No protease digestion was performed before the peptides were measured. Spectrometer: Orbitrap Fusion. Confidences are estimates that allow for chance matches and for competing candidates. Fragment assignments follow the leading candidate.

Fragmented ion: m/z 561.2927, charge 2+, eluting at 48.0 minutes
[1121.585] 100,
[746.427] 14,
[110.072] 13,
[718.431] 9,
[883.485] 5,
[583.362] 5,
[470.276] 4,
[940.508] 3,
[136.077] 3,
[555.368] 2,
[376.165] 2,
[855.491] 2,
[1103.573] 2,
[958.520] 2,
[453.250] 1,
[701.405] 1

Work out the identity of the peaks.
376.165 y3 +HGY, 470.276 b4, 583.362 b5 +L, 746.427 b6 +Y, 883.485 b7 +H, 940.508 b8 +G, 453.250 b4-NH3, 555.368 a5, 718.431 a6, 855.491 a7, 1121.585 p, 110.072 Imm-H, 136.077 Imm-Y

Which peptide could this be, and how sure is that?
RLAELYHGY (confidence 0.99)

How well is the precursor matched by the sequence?
By calculation the m/z is 561.2905, which means an error of +3.8 ppm.

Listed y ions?
y3.